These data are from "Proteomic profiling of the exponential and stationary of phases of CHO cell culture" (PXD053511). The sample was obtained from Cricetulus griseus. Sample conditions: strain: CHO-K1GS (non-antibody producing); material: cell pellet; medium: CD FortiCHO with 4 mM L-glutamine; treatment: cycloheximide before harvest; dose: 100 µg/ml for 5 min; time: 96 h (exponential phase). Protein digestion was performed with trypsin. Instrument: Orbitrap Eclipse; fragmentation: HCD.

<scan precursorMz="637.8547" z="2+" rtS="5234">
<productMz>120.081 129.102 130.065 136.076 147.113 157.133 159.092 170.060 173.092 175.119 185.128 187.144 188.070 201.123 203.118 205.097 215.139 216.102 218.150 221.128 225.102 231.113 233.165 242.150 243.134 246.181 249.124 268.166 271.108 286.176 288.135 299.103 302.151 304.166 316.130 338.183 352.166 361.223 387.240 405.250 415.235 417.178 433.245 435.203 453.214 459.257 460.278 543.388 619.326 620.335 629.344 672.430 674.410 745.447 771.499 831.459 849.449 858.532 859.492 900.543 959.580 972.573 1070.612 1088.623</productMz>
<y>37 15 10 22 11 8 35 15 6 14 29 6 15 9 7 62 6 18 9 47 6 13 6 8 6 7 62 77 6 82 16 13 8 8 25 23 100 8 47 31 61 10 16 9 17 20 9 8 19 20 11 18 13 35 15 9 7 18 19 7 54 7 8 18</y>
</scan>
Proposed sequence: WETIATILEAK, probability 99%
Mods: none; Molecular formula: C59H95N13O18; Theoretical neutral mass: 1273.6918 Da; Mass error: +2.4 ppm; Share of listed intensity explained: 33%
Fragment matches: y1-18 at 129.10, y1 at 147.11, W immonium at 159.09, y2-17 at 201.12, y2 at 218.15, TIA-18 internal at 268.17, TIA internal at 286.18, a2 at 288.14, b2 at 316.13, b3 at 417.18, y4 at 460.28, precursor-17(2+) at 629.34, y6 at 674.41, y7 at 745.45, y8 at 858.53, y9 at 959.58, y10-18 at 1070.61, y10 at 1088.62